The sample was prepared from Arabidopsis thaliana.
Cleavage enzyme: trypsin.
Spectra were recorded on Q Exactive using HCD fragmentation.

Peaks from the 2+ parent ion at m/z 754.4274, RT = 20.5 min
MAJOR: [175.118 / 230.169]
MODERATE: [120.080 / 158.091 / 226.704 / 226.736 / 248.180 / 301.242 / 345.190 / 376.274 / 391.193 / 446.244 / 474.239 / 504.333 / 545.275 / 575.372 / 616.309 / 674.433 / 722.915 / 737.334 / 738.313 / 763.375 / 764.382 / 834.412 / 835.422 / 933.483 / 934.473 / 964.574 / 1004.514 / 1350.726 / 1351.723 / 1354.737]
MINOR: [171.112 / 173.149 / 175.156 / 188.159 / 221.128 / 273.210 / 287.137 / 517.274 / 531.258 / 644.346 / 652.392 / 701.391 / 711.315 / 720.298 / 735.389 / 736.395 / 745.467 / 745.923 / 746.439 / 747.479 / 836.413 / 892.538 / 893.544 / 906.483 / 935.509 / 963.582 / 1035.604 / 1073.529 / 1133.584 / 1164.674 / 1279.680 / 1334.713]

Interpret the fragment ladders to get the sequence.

The precursor at m/z 754.4274, charge 2+, has a neutral mass of 1506.840 Da.

From the C-terminus, the y series, with water plus one proton (19.018) as its origin:
y1 376.274: +357.256 = K(+229.16)
y2 504.333: +128.059 = Q
y3 575.372: +71.039 = A
y4 674.433: +99.061 = V
y5 745.467: +71.034 = A
y6 892.538: +147.071 = F
y7 963.582: +71.044 = A
Gap between the last y ion and the whole peptide (MH+): 544.27 = maybe E + W, after taking off the terminal +229.16; order not shown

b ladder (N-terminus first), start = proton (1.007):
b1 345.190: +344.183 = D with the terminal +229.16
b2 474.239: +129.049 = E
b3 545.275: +71.036 = A
b4 616.309: +71.034 = A
b5 763.375: +147.066 = F
b6 834.412: +71.037 = A
b7 933.483: +99.071 = V
b8 1004.514: +71.031 = A
From the final b ion to the whole peptide (MH+ minus water): 485.32 = maybe K(+229.16) + Q; order not shown

(+229.16)-DEAAFAVAQK(+229.16), calculated mass 1506.845 Da, is the peptide that was matched.

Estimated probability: 0.99
Peak labels:
tag ion: 230.169
y1: 376.274
b2: 474.239
y3: 575.372
b6: 834.412
b4: 616.309
b3: 545.275
b1: 345.190
b5: 763.375
b7: 933.483
y2: 504.333
Imm-F: 120.080
y4: 674.433
a2: 446.244
b8: 1004.514
a5: 735.389
y5: 745.467
a3: 517.274
y6: 892.538
precursor-NH3++: 745.923
y7: 963.582